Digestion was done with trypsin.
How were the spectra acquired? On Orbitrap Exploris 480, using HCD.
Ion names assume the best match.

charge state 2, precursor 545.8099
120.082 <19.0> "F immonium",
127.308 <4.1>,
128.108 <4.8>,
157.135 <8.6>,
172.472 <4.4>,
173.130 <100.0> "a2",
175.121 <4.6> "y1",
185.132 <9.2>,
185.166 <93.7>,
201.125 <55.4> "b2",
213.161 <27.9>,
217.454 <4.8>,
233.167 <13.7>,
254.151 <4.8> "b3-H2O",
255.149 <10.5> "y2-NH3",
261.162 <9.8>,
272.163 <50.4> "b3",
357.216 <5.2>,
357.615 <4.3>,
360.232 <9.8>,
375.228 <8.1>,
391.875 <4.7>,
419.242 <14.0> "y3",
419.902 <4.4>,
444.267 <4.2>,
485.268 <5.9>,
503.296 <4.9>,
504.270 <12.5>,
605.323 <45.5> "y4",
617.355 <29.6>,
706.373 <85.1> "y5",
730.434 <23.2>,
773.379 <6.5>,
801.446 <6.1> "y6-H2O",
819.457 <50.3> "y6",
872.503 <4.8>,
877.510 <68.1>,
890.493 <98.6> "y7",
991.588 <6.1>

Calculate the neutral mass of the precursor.
Take the m/z, subtract 1.00728, multiply what remains by 2, and you get 1089.605 Da.

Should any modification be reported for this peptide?
None.

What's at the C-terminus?
That is arginine (R).

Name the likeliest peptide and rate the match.
SLALTWFPR
Conf.: 99%
Probable co-eluting peptide: VIFLLEEVK (2+), giving 213.161 [b2], 360.232 [b3], 375.228 [y3], 504.270 [y4], 617.355 [y5], 877.510 [y7]